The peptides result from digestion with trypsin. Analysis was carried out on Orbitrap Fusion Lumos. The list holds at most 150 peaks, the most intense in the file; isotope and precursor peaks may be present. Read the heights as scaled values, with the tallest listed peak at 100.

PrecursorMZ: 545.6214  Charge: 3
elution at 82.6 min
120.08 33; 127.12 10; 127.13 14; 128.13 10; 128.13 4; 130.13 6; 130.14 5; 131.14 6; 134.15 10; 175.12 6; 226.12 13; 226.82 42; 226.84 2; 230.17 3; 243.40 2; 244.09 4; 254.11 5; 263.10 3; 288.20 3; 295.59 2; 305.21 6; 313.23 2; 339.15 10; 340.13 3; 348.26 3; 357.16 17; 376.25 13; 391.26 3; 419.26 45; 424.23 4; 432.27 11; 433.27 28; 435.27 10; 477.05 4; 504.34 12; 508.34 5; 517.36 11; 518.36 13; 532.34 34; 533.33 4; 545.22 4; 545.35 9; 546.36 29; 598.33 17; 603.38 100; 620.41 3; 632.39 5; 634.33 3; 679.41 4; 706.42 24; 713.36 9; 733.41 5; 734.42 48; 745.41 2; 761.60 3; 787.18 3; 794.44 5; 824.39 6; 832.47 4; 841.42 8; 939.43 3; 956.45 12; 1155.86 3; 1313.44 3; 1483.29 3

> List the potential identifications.
[TMTpro]-NIFDQDYFIR (confidence 0.99)

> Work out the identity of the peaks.
175.12 = y1; 288.20 = y2; 435.27 = y3; 598.33 = y4; 713.36 = y5; 841.42 = y6; 956.45 = y7; 419.26 = b1; 532.34 = b2; 679.41 = b3; 794.44 = b4; 824.39 = y6-NH3; 939.43 = y7-NH3; 391.26 = a1; 504.34 = a2; 120.08 = imm. F; 305.21 = tag ion; 127.12 = reporter; 127.13 = reporter; 128.13 = reporter; 128.13 = reporter; 130.13 = reporter; 130.14 = reporter; 131.14 = reporter; 134.15 = reporter

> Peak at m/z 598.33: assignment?
Ion y4 is the peak at m/z 598.33: the last 4 residues (YFIR), charge 1+.

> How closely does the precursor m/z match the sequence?
We calculate m/z 545.6214, so the error is -0.1 ppm.

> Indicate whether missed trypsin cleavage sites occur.
No, none.

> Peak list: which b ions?
b1, b2, b3 and b4.